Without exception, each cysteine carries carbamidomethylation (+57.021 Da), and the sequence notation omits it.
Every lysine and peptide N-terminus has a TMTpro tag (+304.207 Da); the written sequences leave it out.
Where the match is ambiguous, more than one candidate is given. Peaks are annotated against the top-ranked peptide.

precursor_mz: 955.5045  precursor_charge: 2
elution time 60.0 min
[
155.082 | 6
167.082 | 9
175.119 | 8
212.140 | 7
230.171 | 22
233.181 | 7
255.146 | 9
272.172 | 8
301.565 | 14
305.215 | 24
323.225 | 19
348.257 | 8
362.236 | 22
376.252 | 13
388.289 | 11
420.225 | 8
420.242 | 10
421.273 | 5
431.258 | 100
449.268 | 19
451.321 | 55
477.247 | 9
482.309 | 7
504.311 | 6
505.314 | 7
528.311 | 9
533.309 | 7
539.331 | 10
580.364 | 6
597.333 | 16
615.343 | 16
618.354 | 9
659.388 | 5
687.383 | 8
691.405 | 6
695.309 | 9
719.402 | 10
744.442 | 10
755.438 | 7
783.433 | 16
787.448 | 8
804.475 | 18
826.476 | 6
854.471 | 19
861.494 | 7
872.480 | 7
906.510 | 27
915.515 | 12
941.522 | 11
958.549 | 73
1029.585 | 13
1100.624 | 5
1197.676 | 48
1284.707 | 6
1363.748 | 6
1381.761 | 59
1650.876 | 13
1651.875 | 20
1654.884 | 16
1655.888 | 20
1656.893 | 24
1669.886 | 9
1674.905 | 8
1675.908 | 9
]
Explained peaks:
  175.119 y1 +R
  272.172 y2 +P
  482.309 y4 +PL
  539.331 y5 +G
  804.475 y8 +PPA
  861.494 y9 +G
  958.549 y10 +P
  1029.585 y11 +A
  1100.624 y12 +A
  1197.676 y13 +P
  1284.707 y14 +S
  1381.761 y15 +P
  362.236 b1 +G
  255.146 y2-NH3
  787.448 y8-NH3
  941.522 y10-NH3
  1363.748 y15-H2O
  528.311 b3-H3PO4
  615.343 b4-H3PO4
  695.309 b4-H2O
  783.433 b6-H3PO4
  854.471 b7-H3PO4
  906.510 precursor-H3PO4++
  155.082 int PG
  420.225 int PGPPA
  477.247 int PGPPAG
  533.309 int PPAGPL
  305.215 cleaved tag
Candidates, best first:
#1 GS(+79.97)PSPAAPGPPAGPLPR | 80%
#2 GSPS(+79.97)PAAPGPPAGPLPR | 10%
Observed mass: 1908.994 Da

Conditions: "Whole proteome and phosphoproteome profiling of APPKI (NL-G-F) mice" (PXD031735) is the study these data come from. Organism: Mus musculus. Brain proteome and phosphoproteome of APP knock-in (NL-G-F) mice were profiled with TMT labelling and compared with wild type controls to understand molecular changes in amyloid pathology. Sample details: material: brain. The protein sample was treated with trypsin for digestion. The spectra come from Q Exactive HF, and fragmentation was by HCD.